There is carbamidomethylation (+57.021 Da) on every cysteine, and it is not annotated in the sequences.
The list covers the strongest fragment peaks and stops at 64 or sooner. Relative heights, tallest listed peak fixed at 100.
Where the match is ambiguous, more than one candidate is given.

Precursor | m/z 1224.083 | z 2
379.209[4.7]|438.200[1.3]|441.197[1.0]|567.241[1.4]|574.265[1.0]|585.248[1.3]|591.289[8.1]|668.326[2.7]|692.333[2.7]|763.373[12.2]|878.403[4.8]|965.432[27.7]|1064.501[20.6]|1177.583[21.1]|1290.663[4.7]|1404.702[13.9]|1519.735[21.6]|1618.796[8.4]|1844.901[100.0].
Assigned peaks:
379.209  y3
591.289  y5
692.333  y6
763.373  y7
878.403  y8
965.432  y9
1064.501  y10
1177.583  y11
1290.663  y12
1404.702  y13
1519.735  y14
1618.796  y15
1844.901  y17
574.265  y5-NH3
585.248  b6-H2O
441.197  int(PEVD)
668.326  int(PEVDNL)
Best candidate: ATTEAEPEVDNLLVSDATPDGFR (very high)
Mods: none
Elemental formula: C104H163N27O41
Calculated mass: 2446.1500 Da
Backbone bonds with an ion: 13 of 22
Protein match: Isoform 2 of Tenascin (TNC, P24821-2)
Location: 1160-1182
Neutral mass: 2446.151 Da
Peptide ends: one end was not made by the enzyme
Order taken from the database: A1-E6, P7-E8, P19-D20, G21-R23

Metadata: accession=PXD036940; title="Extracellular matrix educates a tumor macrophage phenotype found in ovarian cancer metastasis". The sample was sourced from Homo sapiens. Conditions of this sample: clinical group: ovarian cancer metastasis; extract: ECM enrichment, urea solubilization, trypsin digest. The proteins underwent trypsin digestion. Recorded on Q Exactive.